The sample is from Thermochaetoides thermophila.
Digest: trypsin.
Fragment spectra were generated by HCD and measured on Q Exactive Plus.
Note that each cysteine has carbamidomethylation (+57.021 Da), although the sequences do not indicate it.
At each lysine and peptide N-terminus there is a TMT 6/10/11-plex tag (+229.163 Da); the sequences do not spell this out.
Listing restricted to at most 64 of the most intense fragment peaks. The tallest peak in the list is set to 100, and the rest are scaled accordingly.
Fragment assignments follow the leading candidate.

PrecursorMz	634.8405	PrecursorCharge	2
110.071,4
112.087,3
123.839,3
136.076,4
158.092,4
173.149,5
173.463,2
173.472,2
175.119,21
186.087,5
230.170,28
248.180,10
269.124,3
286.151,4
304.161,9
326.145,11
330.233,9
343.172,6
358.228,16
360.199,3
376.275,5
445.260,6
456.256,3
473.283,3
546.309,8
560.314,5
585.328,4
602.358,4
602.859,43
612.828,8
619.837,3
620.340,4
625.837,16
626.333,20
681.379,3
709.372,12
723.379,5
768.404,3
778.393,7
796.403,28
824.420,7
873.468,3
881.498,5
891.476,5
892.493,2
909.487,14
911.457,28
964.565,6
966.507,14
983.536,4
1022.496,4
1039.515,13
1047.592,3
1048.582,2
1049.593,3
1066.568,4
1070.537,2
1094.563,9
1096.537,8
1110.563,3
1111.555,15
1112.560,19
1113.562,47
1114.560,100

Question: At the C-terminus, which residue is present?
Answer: Arginine, i.e. R.

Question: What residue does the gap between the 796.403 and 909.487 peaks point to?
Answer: The two peaks differ by 113.084; this matches leucine or isoleucine (L/I), residue mass 113.084.

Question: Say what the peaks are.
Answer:
175.12 y1 +R
360.20 y3 +GQ
473.28 y4 +L
560.31 y5 +S
723.38 y6 +Y
824.42 y7 +T
911.46 y8 +S
358.23 b1 +Q
445.26 b2 +S
546.31 b3 +T
709.37 b4 +Y
796.40 b5 +S
909.49 b6 +L
966.51 b7 +G
1094.56 b8 +Q
158.09 y1-NH3
286.15 y2-NH3
343.17 y3-NH3
456.26 y4-NH3
778.39 b5-H2O
891.48 b6-H2O
330.23 a1
681.38 a4
768.40 a5
881.50 a6
1066.57 a8
625.84 precursor-H2O 2+
626.33 precursor-NH3 2+
112.09 imm R-NH3
136.08 imm Y
230.17 cleaved tag

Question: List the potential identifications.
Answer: QSTYSLGQR [near certain]

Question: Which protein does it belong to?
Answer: 3-phytase (CTHT_0069970, G0SHG8, Chaetomium thermophilum), residues 120 to 128.